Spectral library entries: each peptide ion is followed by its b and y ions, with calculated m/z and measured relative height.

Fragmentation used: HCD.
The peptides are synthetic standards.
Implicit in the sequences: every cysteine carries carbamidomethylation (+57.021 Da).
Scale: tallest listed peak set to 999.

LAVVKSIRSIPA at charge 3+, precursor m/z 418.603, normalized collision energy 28
BEGIN PEAKS
185.128 350 "b2"
187.108 999 "y2"
284.197 160 "b3"
383.265 50 "b4"
434.292 60 "b8++"
436.272 180 "y8++"
477.808 410 "b9++"
485.806 120 "y9++"
511.360 50 "b5"
534.350 519 "b10++"
535.340 260 "y10++"
543.325 30 "y5"
570.859 629 "y11++"
656.409 50 "y6"
743.441 240 "y7"
871.536 150 "y8"
954.609 150 "b9"
970.604 40 "y9"
END PEAKS

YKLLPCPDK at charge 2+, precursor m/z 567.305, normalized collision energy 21
BEGIN PEAKS
147.113 50 "y1"
292.166 559 "b2"
359.193 70 "y3"
405.250 160 "b3"
485.773 130 "y8++"
518.334 300 "b4"
519.223 20 "y4"
615.386 10 "b5"
616.276 679 "y5"
729.360 310 "y6"
775.417 40 "b6"
842.444 999 "y7"
987.497 50 "b8"
END PEAKS

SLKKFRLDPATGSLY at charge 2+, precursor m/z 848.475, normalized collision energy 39
BEGIN PEAKS
182.081 230 "y1"
201.123 130 "b2"
295.165 170 "y2"
457.313 40 "b4"
494.801 210 "b8++"
543.327 70 "b9++"
578.846 120 "b10++"
604.382 40 "b5"
629.369 50 "b11++"
657.880 70 "b12++"
701.396 50 "b13++"
708.356 20 "y7"
760.483 120 "b6"
873.567 30 "b7"
988.594 999 "b8"
1092.568 30 "y10"
1156.684 70 "b10"
1239.637 80 "y11"
1314.753 70 "b12"
1367.732 60 "y12"
1401.785 50 "b13"
END PEAKS

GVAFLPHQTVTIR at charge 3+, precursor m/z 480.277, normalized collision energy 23
BEGIN PEAKS
157.097 210 "b2"
228.134 70 "b3"
375.203 10 "b4"
389.251 10 "y3"
427.746 90 "y7++"
476.272 589 "y8++"
532.814 170 "y9++"
589.367 20 "y5"
606.348 270 "y10++"
641.867 999 "y11++"
717.425 40 "y6"
854.484 20 "y7"
951.537 80 "y8"
END PEAKS

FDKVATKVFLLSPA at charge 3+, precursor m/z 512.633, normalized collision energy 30
BEGIN PEAKS
187.108 999 "y2"
263.103 40 "b2"
274.140 120 "y3"
391.198 40 "b3"
445.261 10 "b8++"
490.266 80 "b4"
518.795 20 "b9++"
575.337 60 "b10++"
631.879 30 "b11++"
662.351 30 "b6"
675.395 40 "b12++"
790.446 10 "b7"
889.514 10 "b8"
END PEAKS